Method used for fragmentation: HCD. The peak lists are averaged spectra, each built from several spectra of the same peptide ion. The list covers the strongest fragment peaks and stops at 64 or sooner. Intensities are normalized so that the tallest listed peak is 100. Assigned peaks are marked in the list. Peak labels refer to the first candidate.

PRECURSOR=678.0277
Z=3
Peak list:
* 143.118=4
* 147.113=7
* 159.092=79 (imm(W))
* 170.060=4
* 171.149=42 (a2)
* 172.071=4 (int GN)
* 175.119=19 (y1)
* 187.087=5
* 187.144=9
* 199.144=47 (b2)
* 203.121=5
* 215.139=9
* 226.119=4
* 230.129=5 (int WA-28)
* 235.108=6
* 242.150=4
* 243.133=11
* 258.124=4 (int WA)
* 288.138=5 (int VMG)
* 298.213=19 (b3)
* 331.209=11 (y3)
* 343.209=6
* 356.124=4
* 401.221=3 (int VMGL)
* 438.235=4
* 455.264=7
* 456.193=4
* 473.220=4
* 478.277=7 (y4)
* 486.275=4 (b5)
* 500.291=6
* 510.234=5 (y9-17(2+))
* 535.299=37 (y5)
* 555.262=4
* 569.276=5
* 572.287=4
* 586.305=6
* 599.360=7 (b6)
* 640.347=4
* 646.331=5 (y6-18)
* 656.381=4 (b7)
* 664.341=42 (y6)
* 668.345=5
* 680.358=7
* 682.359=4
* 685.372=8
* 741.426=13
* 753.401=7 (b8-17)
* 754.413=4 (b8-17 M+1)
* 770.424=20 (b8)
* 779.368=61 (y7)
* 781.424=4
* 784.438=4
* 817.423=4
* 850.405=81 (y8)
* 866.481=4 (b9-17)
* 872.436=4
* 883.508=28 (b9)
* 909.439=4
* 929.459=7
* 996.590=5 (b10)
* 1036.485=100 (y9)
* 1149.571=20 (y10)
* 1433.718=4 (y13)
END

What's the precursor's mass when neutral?
2031.061 Da, calculated as (m/z − 1.00728) × 3.

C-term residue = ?
That is arginine (R).

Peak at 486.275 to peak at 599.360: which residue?
The step is 113.085; leucine or isoleucine (L/I) has residue mass 113.084 and matches it.

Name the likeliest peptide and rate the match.
VVVMGLGNLLWADEGFGVR, probability 0.99

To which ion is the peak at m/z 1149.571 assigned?
Identity of m/z 1149.571: y10 - the last 10 residues (LWADEGFGVR), charge 1+.

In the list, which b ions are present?
b2, b3, b5, b6, b7, b8, b9 and b10.

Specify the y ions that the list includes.
y1, y3, y4, y5, y6, y7, y8, y9, y10 and y13.

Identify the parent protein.
Hydrogenase 1 maturation protease (hyaD, P19930), residues 6 to 24.